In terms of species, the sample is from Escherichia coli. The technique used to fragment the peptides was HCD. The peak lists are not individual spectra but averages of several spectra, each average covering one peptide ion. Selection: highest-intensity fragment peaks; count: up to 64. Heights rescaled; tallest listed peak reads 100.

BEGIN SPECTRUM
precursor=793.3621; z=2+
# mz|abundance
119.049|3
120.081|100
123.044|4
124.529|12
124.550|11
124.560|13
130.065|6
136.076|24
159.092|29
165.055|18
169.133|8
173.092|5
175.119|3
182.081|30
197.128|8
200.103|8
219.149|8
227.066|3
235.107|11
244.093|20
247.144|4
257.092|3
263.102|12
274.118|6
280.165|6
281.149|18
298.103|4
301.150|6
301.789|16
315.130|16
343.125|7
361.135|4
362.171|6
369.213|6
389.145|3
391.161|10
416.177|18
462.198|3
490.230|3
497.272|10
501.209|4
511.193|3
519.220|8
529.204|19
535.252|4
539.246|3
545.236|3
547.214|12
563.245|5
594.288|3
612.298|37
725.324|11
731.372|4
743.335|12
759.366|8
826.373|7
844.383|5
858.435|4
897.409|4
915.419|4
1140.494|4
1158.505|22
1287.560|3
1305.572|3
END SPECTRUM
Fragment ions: 182.081 is y1 +Y; 281.149 is y2 +V; 274.118 is b2 +WS; 389.145 is b3 +D; 547.214 is b5 +GT; 743.335 is b7 +PV; 844.383 is b8 +T; 915.419 is b9 +A; 1158.505 is b11 +QD; 1305.572 is b12 +F; 529.204 is b5-H2O; 725.324 is b7-H2O; 826.373 is b8-H2O; 897.409 is b9-H2O; 1140.494 is b11-H2O; 1287.560 is b12-H2O; 519.220 is a5; 169.133 is int. PV-CO; 173.092 is int. TA; 197.128 is int. PV; 200.103 is int. AQ; 219.149 is int. FV-CO; 235.107 is int. DF-CO; 244.093 is int. QD; 247.144 is int. FV; 263.102 is int. DF; 301.150 is int. TAQ; 315.130 is int. AQD; 361.135 is int. SDGT; 362.171 is int. DFV; 369.213 is int. PVTA; 391.161 is int. QDF; 416.177 is int. TAQD; 462.198 is int. AQDF; 490.230 is int. QDFV; 497.272 is int. PVTAQ; 612.298 is int. PVTAQD; 120.081 is imm. F; 136.076 is imm. Y; 159.092 is imm. W
Leading candidate: WSDGTPVTAQDFVY
ID confidence: 98%
Chemical formula: C73H100N16O24; Calculated monoisotopic mass: 1584.7096 Da; Taxon: Escherichia coli; Order taken from the database: W1-S2, G4-T5, P6-V7, Q10-D11